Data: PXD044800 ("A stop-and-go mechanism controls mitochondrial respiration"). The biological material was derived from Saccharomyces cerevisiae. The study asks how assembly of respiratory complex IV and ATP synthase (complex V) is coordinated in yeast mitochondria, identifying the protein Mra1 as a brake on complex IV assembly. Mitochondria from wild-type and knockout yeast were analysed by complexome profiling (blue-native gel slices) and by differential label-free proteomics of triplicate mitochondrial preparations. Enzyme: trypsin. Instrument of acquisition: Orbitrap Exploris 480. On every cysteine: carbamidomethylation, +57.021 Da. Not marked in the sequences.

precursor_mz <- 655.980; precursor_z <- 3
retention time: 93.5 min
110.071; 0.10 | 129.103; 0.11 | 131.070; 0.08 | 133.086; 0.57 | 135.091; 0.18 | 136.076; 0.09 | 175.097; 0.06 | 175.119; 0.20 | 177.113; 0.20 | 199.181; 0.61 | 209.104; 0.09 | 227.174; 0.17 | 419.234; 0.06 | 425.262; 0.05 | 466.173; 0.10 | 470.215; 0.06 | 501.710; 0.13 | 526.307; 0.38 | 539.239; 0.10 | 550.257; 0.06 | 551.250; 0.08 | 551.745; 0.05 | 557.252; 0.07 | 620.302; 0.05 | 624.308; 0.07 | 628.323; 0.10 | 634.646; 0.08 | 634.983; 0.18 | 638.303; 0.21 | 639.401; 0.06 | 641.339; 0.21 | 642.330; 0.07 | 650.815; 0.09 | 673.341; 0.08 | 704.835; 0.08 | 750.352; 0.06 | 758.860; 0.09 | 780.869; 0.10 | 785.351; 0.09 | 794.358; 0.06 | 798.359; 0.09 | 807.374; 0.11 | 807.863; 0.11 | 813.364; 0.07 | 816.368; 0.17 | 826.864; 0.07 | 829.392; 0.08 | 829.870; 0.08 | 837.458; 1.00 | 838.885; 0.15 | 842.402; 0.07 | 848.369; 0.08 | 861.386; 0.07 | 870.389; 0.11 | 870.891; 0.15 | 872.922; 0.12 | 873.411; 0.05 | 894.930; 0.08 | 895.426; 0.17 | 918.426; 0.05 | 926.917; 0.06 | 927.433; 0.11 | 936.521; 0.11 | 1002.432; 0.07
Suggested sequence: LLDTDTSM[Oxidation]VVPVDTHIR with a calcium ion in place of two protons (+37.947 Da); the site is not settled
Posterior probability: 0.90
Measured neutral mass: 1964.918 Da
Identified fragments: 110.07 imm(H), 175.12 y1, 199.18 a2, 227.17 b2, 419.23 y7 2+, 425.26 y3, 526.31 y4, 624.31 y5-NH3, 634.65 precursor-CH4SO 3+, 634.98 precursor-CH4SO 3+ iso1, 641.34 y5, 837.46 y7, 861.39 y15-H2O 2+, 870.39 y15 2+, 870.89 y15 2+ iso1, 894.93 y16-CH4SO 2+, 895.43 y16-CH4SO 2+ iso1, 918.43 y16-NH3 2+, 926.92 y16 2+, 936.52 y8